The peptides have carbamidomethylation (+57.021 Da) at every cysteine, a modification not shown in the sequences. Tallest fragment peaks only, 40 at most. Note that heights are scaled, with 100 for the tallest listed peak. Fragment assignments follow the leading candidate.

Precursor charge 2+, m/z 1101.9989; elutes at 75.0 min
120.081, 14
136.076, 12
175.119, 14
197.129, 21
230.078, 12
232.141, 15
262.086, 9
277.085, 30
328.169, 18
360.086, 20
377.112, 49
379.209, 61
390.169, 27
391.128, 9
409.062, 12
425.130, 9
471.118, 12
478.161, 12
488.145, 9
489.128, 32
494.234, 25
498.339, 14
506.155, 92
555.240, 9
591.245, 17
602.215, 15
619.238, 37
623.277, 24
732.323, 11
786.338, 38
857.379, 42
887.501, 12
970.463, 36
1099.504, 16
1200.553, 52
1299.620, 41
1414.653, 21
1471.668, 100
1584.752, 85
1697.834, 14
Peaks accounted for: {"175.12": "y1", "232.14": "y2", "379.21": "y3", "494.23": "y4", "623.28": "y5", "786.34": "y6", "857.38": "y7", "970.46": "y8", "1099.50": "y9", "1200.55": "y10", "1299.62": "y11", "1414.65": "y12", "1471.67": "y13", "1584.75": "y14", "1697.83": "y15", "230.08": "b2", "377.11": "b3", "506.16": "b4", "619.24": "b5", "732.32": "b6", "360.09": "b3-NH3", "488.15": "b4-H2O", "489.13": "b4-NH3", "555.24": "b5-CH4SO", "602.22": "b5-NH3", "478.16": "a4", "591.25": "a5", "262.09": "int. NM(+15.99)", "277.09": "int. M(+15.99)E", "390.17": "int. M(+15.99)EI", "391.13": "int. NM(+15.99)E", "120.08": "imm. F", "136.08": "imm. Y"}
Proposed sequence: DNM(+15.99)EILGDVTELAYEDFGR (confidence 0.99)
Mods: oxidation on M3
Monoisotopic mass: 2201.9787 Da
Precursor error: +2.1 ppm
Share of listed intensity explained: 91%
Bonds covered: 17 of 18
Precursor neutral mass: 2201.983 Da

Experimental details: Peptides were produced with trypsin as the protease. Fragmentation by HCD; spectra measured on Orbitrap Exploris 480.